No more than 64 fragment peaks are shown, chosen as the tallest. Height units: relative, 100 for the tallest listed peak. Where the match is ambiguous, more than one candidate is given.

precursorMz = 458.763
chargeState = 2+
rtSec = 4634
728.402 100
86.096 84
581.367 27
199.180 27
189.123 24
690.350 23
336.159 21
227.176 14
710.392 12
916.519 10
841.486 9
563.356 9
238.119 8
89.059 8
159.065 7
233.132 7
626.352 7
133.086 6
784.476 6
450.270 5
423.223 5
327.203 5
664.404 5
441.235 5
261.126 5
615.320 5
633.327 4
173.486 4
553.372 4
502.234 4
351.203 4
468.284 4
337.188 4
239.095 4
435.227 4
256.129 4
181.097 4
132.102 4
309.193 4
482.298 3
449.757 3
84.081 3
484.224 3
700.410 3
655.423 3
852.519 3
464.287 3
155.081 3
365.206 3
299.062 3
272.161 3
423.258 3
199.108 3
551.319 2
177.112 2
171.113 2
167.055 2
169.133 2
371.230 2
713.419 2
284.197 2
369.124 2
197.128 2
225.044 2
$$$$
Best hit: LLGPTVM[+15.9949]LG 99%
Bonds covered: 6 of 8; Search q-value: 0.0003; Precursor neutral mass: 915.511 Da; Order not fixed by the main ion series: P4-T5
Ions assigned: 86.096 (imm(L/I)) | 155.081 (int. GP) | 171.113 (y(2)-H2O) | 181.097 (int. PT-H2O) | 189.123 (y(2)) | 199.108 (int. PT) | 199.180 (a(2)) | 227.176 (b(2)) | 233.132 (int. M[+15.9949]L-CO) | 238.119 (int. GPT-H2O) | 256.129 (int. GPT) | 261.126 (int. M[+15.9949]L) | 272.161 (y(3)-CH4SO) | 284.197 (b(3)) | 336.159 (y(3)) | 371.230 (y(4)-CH4SO) | 435.227 (y(4)) | 449.757 (p-H2O++) | 464.287 (b(5)-H2O) | 482.298 (b(5)) | 553.372 (a(6)) | 563.356 (b(6)-H2O) | 581.367 (b(6)) | 615.320 (y(6)-H2O) | 626.352 (y(7)-CH4SO) | 633.327 (y(6)) | 664.404 (b(7)-CH4SO) | 690.350 (y(7)) | 700.410 (a(7)) | 710.392 (b(7)-H2O) | 728.402 (b(7)) | 841.486 (b(8)) | 916.519 (p)

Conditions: The specimen is from Homo sapiens. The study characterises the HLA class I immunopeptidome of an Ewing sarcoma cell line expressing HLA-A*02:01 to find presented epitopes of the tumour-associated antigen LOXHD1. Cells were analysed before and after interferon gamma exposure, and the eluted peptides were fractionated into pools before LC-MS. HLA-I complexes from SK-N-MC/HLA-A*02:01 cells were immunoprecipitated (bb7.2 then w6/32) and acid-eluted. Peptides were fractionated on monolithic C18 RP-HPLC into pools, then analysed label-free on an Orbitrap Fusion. Conditions of this sample: run type: fraction series; strain: SK-N-MC expressing HLA-A*02:01; material: cells; health: Ewing sarcoma; treatment: untreated; extract: HLA class I peptides (bb7.2 immunoprecipitation); fraction: 7. The peptides were analyzed without enzymatic digestion. Mass spectrometer used: Orbitrap Fusion.